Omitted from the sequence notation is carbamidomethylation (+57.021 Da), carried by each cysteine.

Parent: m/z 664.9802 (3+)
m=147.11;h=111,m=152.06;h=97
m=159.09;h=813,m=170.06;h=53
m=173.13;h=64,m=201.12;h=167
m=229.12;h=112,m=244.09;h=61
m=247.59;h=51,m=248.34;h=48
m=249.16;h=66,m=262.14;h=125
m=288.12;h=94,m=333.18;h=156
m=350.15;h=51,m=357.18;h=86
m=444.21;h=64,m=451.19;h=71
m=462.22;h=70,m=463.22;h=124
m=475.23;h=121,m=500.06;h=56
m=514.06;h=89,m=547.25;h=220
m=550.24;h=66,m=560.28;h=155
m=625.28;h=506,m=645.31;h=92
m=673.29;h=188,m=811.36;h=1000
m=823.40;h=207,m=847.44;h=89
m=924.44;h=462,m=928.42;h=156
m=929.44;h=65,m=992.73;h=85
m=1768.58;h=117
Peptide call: VTDAYLDQYLWYEADK - 99%
PTMs: none
Molecular formula: C93H129N19O30
Monoisotopic mass: 1991.9153 Da
Precursor error: +1.8 ppm
Matched intensity: 64%
Backbone bonds with an ion: 9 of 15
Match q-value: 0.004
Source protein: Pre-mRNA-splicing factor 8 homolog (prp-8, P34369)
Location: 909-924
Taxon: Caenorhabditis elegans
Residues the ladder does not order: V1-T2, D3-Y5, L6-Y9
Matched peaks: y1+ = 147.11, imm. W = 159.09, a2+ = 173.13, b2+ = 201.12, internal LD = 229.12, internal DQ = 244.09, y2+ = 262.14, internal TDA = 288.12, y3+ = 333.18, internal WY = 350.15, y4-H2O+ = 444.21, y4+ = 462.22, b5+ = 550.24, y5+ = 625.28, y6+ = 811.36, y7+ = 924.44

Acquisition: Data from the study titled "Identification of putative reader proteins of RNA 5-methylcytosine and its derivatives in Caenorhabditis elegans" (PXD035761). The sample originates from Caenorhabditis elegans. Conditions of this sample: material: whole worm lysate, RNA bait pulldown; time: gravid adult; medium: NGM plates with E. coli HB101. Protease: trypsin. What were the spectra measured on? Q Exactive. Charge deconvolution was applied to those fragments whose charge was readable.